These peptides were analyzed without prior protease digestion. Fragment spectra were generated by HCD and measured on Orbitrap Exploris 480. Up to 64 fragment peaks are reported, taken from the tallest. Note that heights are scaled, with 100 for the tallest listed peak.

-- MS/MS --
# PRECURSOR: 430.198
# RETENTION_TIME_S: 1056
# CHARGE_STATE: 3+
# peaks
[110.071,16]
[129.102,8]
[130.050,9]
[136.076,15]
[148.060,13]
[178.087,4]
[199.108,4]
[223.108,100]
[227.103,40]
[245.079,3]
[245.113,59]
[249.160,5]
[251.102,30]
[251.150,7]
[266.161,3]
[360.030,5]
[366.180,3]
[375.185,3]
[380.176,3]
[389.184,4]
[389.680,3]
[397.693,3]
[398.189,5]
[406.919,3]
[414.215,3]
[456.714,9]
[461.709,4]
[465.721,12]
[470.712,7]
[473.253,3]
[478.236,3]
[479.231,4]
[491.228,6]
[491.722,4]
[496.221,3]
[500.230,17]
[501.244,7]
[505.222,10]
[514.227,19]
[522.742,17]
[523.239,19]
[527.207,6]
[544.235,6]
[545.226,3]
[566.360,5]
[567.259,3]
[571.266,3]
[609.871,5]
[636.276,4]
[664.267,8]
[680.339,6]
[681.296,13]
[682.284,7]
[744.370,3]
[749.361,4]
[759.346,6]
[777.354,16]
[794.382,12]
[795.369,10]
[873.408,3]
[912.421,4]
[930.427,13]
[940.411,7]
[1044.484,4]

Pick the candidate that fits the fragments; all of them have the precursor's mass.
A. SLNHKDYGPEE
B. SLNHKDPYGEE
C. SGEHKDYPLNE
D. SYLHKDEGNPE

Option D, SYLHKDEGNPE. The number of matched b and y ions is 2 for A, 3 for B, 3 for C and 12 for D.

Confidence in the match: 99%
Matched peaks:
  223.108 a2
  245.113 y2
  227.103 y2-H2O
  251.102 b2
  514.227 b9-NH3++
  523.239 b9++ isotope
  522.742 b9++
  110.071 imm(H)
  136.076 imm(Y)
  930.427 b8
  148.060 y1
  465.721 b8++
  130.050 y1-H2O
  456.714 b8-H2O++
  501.244 b4
  251.150 LH internal
  527.207 y5-H2O
  1044.484 b9
  912.421 b8-H2O
  266.161 HK internal
  545.226 y5
  473.253 a4
  571.266 b10++
  414.215 YLH internal
  245.079 DE internal
  744.370 b6
  873.408 b7